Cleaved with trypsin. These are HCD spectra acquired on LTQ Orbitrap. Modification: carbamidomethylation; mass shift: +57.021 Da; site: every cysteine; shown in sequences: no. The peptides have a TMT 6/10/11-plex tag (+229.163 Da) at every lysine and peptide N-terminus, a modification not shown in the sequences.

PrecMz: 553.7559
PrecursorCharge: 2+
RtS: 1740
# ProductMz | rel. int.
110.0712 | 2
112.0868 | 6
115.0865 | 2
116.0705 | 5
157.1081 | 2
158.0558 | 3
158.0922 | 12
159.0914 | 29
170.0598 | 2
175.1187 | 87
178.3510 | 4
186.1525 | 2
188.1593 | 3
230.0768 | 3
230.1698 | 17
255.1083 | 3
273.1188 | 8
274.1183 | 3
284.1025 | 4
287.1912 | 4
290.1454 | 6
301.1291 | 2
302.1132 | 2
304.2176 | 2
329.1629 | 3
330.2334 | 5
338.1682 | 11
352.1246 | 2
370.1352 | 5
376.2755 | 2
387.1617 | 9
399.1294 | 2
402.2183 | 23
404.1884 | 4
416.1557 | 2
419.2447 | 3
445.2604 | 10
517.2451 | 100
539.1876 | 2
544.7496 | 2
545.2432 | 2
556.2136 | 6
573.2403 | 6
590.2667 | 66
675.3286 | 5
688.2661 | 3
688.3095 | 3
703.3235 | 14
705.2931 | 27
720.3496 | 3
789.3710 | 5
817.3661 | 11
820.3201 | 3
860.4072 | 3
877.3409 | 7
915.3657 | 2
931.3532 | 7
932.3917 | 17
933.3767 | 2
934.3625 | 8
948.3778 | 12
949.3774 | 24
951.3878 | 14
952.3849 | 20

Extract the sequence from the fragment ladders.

The precursor ion at m/z 553.7559 carries charge 2+, so its neutral mass is 1105.497 Da.

y series | from C-terminus | start H2O + H+ (19.018):
y1 175.1187: +156.1009 = R
y2 290.1454: +115.0267 = D
y3 404.1884: +114.0430 = N
y4 590.2667: +186.0783 = W
y5 705.2931: +115.0264 = D
y6 820.3201: +115.0270 = D
How far from the last y ion to MH+? 286.18 = G with the terminal +229.16

b-ion series, N-terminus onward, starting at 1.007 (a proton):
b1 287.1912: +286.1839 = G with the terminal +229.16
b2 402.2183: +115.0271 = D
b3 517.2451: +115.0268 = D
b4 703.3235: +186.0784 = W
b5 817.3661: +114.0426 = N
b6 932.3917: +115.0256 = D
Mass difference, last b ion to MH+ minus H2O: 156.10 = R

Peptide: GDDWNDR | calculated mass: 1105.499 Da.

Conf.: confident, 99%
Ions assigned: 517.2451 [b3]; 175.1187 [y1]; 590.2667 [y4]; 159.0914 [imm(W)]; 705.2931 [y5]; 402.2183 [b2]; 932.3917 [b6]; 230.1698 [intact tag]; 703.3235 [b4]; 158.0922 [y1-NH3]; 817.3661 [b5]; 387.1617 [y3-NH3]; 273.1188 [y2-NH3]; 290.1454 [y2]; 112.0868 [imm(R-NH3)]; 573.2403 [y4-NH3]; 675.3286 [a4]; 789.3710 [a5]; 287.1912 [b1]; 404.1884 [y3]; 688.2661 [y5-NH3]; 230.0768 [int(ND)]; 820.3201 [y6]; 274.1183 [int(DW-CO)]; 302.1132 [int(DW)]; 301.1291 [int(WN)]; 545.2432 [parent-NH3^2]; 157.1081 [y1-H2O]; 915.3657 [b6-NH3]; 416.1557 [int(DWN)]; 544.7496 [parent-H2O^2]